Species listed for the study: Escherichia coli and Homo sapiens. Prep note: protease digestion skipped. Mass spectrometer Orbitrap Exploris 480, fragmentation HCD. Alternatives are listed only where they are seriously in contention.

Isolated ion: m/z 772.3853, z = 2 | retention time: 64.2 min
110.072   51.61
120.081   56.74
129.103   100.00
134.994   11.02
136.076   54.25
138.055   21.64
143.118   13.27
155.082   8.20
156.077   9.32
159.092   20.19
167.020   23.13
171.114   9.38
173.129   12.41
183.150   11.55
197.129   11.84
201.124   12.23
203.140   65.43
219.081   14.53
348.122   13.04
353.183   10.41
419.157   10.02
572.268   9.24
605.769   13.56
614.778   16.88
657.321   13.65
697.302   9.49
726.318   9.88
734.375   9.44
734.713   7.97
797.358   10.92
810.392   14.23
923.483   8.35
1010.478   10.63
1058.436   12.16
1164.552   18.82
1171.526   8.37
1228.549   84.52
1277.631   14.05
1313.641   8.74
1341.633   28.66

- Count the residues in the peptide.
  A total of 16 residues.

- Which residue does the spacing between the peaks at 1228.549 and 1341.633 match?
  Observed difference: 113.084. Matching residue: leucine or isoleucine (L/I). Residue mass: 113.084.

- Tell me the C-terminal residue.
  A (alanine).

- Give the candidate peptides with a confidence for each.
  AM(+15.99)EAIGHAGTCLGILA 0.99

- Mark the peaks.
  1228.55 → b_13
203.14 → y_2
110.07 → imm H
1341.63 → b_14
1164.55 → b_13-CH4SO
614.78 → b_13++
219.08 → b_2
1277.63 → b_14-CH4SO
605.77 → b_13-H2O++
348.12 → b_3
1058.44 → b_11
797.36 → b_8
419.16 → b_4
726.32 → b_7
1313.64 → a_14
1171.53 → b_12
155.08 → b_2-CH4SO

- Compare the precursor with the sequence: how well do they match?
  Compared with the calculated m/z (772.3840), the error amounts to +1.7 ppm.

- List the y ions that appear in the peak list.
  y2.

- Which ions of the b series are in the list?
  b2, b3, b4, b7, b8, b11, b12, b13 and b14.